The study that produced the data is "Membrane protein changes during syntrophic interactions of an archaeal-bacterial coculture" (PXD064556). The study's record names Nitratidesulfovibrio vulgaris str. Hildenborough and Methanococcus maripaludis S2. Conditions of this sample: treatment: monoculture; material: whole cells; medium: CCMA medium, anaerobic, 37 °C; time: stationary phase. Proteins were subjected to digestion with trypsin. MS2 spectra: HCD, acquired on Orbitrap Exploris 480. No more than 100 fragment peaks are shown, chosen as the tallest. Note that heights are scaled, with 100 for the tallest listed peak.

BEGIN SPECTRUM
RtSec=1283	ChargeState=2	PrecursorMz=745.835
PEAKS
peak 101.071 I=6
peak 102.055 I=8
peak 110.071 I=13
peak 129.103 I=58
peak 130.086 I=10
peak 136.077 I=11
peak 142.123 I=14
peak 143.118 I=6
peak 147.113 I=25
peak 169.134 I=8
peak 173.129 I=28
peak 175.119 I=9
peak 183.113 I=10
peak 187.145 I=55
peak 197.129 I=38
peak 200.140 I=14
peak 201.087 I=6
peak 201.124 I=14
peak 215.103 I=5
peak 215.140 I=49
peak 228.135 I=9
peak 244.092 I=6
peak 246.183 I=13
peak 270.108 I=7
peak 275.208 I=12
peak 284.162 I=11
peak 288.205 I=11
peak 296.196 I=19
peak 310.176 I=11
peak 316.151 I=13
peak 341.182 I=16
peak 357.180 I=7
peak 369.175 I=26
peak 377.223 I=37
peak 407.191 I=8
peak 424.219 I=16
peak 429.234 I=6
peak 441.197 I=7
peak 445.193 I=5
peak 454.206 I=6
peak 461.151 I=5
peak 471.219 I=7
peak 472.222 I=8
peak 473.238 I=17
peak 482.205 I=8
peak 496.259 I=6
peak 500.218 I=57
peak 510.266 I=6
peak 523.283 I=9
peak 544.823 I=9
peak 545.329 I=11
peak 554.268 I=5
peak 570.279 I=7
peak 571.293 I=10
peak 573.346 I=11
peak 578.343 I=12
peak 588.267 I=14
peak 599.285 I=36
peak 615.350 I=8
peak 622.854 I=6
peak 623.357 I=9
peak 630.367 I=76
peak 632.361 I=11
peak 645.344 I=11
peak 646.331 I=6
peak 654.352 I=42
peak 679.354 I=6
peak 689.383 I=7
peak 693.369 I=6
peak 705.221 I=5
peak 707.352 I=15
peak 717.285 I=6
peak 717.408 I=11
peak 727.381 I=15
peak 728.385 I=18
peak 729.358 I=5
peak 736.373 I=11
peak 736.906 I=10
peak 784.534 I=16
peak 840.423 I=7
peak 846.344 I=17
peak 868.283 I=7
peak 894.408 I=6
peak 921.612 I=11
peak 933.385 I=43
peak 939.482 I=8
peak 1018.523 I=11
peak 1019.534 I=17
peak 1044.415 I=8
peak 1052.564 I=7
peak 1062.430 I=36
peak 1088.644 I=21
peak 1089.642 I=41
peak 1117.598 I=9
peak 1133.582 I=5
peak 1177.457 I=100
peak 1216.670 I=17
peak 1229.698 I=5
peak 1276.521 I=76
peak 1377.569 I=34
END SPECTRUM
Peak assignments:
102.055	E immonium
129.103	y1-H2O+
130.086	y1-NH3+
136.077	Y immonium
147.113	y1+
187.145	a2+
197.129	b2-H2O+
215.140	b2+
296.196	b3-H2O+
310.176	y2+
316.151	TVD internal
429.234	b4+
445.193	TVDE internal
461.151	DESE internal
473.238	y3+
588.267	y4+
846.344	y6+
933.385	y7+
1044.415	y8-H2O+
1062.430	y8+
1177.457	y9+
1276.521	y10+
1377.569	y11+
Sequence: ITVDESEEDYYK, probability 99%
PTMs: none
Intensity explained: 40%
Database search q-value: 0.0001
Species: Methanococcus maripaludis
Order not fixed by the main ion series: none